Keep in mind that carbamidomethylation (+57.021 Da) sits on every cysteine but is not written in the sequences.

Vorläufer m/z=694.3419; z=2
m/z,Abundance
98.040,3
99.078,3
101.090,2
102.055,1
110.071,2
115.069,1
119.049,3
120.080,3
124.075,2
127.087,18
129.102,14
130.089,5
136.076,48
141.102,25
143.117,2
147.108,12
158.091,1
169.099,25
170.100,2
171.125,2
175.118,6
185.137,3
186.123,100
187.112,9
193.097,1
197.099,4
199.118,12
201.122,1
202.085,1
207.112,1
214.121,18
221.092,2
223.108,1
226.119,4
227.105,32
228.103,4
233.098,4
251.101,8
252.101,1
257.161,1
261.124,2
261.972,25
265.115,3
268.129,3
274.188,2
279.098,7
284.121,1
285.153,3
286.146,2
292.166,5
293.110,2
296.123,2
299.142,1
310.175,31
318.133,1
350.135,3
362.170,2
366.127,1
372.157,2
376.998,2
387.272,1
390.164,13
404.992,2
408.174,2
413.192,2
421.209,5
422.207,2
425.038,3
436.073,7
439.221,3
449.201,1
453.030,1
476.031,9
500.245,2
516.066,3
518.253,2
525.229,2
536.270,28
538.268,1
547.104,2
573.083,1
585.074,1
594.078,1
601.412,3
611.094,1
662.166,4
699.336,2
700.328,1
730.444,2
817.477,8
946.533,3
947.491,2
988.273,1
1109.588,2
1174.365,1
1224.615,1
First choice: YDYESETLIVR
Confidence: 0.99
Modifications: none
Chemical formula: C62H94N14O22
Calculated mass: 1386.6667 Da
Share of listed intensity explained: 16%
Cleavages seen: 9 of 10
Protein match: Synaptotagmin-6 (Syt6, Q9R0N8)
Location: 240-250
Measured neutral mass: 1386.669 Da
Residues whose order the peaks leave open: T7-L8
Ion assignments:
Imm-E: 102.06
Imm-Y: 136.08
y1-NH3+: 158.09
y1+: 175.12
a2+: 251.10
y2-NH3+: 257.16
y2+: 274.19
b2+: 279.10
y3+: 387.27
y5+: 601.41
y6+: 730.44
y7+: 817.48
y8+: 946.53
y9+: 1109.59
y10+: 1224.62

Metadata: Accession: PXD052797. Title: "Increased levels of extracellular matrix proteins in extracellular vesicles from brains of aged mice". The sample was obtained from Mus musculus. Digested with trypsin. Instrument of acquisition: Q Exactive HF.